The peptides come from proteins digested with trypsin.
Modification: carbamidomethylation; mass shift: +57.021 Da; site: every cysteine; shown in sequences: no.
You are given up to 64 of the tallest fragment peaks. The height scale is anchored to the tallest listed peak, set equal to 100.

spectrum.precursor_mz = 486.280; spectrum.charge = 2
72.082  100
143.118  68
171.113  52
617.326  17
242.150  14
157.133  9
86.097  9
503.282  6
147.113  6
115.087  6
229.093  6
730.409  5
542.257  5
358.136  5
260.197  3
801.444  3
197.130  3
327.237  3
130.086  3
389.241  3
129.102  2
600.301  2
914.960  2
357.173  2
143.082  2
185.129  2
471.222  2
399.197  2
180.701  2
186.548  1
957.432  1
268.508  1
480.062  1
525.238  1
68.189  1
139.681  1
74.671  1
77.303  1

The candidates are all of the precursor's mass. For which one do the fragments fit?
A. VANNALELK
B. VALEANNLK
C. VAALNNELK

Chosen: C (VAALNNELK). The b and y ions that match come to 6 for A, 4 for B and 9 for C.

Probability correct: 99%
Peak assignments: imm(V) 72.08, a2 143.12, b2 171.11, y5 617.33, b3 242.15, int(AL-CO) 157.13, imm(L/I) 86.10, y4 503.28, y1 147.11, int(AA-CO) 115.09, int(NN) 229.09, y6 730.41, int(NNE) 358.14, y2 260.20, y7 801.44, y1-NH3 130.09, y3 389.24, y1-H2O 129.10, y5-NH3 600.30, int(AA) 143.08, int(AL) 185.13, int(LNNE) 471.22